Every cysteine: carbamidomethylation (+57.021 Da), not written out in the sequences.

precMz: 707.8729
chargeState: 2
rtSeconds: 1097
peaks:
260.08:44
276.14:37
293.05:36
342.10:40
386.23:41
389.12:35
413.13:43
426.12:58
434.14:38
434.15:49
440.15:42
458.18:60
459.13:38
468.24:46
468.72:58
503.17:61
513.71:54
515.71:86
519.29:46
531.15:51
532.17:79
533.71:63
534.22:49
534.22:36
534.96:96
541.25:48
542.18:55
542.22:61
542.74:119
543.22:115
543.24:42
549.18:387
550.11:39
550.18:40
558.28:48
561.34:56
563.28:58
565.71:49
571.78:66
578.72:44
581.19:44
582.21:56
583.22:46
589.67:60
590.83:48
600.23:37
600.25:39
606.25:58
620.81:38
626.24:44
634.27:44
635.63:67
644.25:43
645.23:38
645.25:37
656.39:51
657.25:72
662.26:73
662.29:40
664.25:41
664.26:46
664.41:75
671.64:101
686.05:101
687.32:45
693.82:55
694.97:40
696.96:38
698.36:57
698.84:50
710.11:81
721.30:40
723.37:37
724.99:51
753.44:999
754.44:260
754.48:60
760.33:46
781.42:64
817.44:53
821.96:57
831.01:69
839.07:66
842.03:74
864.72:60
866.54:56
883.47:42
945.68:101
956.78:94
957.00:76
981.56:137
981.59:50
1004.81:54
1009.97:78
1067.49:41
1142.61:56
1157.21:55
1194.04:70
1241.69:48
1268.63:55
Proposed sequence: SSVCDIPPK(+114.04)GLK (confidence 98%)
Molecular formula: C60H103N17O20S
Matched intensity: 31%
Cleavages seen: 6 of 11
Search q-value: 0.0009
Measured neutral mass: 1413.731 Da
Stretches of unproven order: S1-C4, P8-G10
What each peak is:
y2	260.08
y5	656.39
y6	753.44
y7	866.54
y8	981.56
b4	434.15
b5	549.18
b6	662.26
b11	1268.63
b5-H2O	531.15
b6-H2O	644.25
b5 M+1	550.11
y6 M+1	754.44

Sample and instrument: Taxonomy: Euglena gracilis. Sample conditions: strain: NIES-48; material: cells; treatment: anaerobic (sealed, dark, no shaking, 2 days); medium: nitrogen-free modified Cramer-Myers medium pH 3.5; extract: K-epsilon-GG ubiquitin remnant peptide enrichment; method: timsTOF HT, 60 min gradient, DDA. Protease for the digest: trypsin. Fragments were measured at unit resolution, so match them within 0.5 m/z.